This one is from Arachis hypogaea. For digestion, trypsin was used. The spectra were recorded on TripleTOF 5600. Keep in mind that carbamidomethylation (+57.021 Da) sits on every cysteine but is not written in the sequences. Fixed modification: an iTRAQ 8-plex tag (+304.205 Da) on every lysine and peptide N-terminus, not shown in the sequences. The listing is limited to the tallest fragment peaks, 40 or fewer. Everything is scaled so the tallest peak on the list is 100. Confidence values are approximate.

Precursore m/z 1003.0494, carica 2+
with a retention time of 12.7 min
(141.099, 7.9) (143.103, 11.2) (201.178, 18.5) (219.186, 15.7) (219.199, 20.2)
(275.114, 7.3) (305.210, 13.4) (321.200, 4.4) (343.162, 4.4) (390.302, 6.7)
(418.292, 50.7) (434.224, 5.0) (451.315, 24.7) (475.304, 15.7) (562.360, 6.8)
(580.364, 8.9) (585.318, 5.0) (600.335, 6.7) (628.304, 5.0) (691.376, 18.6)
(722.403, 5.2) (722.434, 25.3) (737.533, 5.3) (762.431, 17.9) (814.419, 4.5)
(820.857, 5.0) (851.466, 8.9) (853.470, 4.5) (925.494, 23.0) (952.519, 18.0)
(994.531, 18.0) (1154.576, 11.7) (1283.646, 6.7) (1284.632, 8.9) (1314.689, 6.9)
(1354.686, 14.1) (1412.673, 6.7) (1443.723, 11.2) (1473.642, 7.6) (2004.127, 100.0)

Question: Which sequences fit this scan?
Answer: IGSEAYQTEAAEK
Est. probability: 99%

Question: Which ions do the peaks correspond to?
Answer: 451.315 (y_1), 580.364 (y_2), 722.434 (y_4), 851.466 (y_5), 952.519 (y_6), 1314.689 (y_9), 1443.723 (y_10), 418.292 (b_1), 562.360 (b_3), 762.431 (b_5), 925.494 (b_6), 1154.576 (b_8), 1283.646 (b_9), 1354.686 (b_10), 390.302 (a_1), 994.531 (prec-NH3^2), 305.210 (whole tag)

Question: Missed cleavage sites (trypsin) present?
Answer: None were missed.

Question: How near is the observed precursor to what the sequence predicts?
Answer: The mass error is +10.8 ppm, as the calculated m/z is 1003.0385.

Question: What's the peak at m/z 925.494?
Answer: The identity of the m/z 925.494 peak is b_6: the first 6 residues (IGSEAY), charge 1+.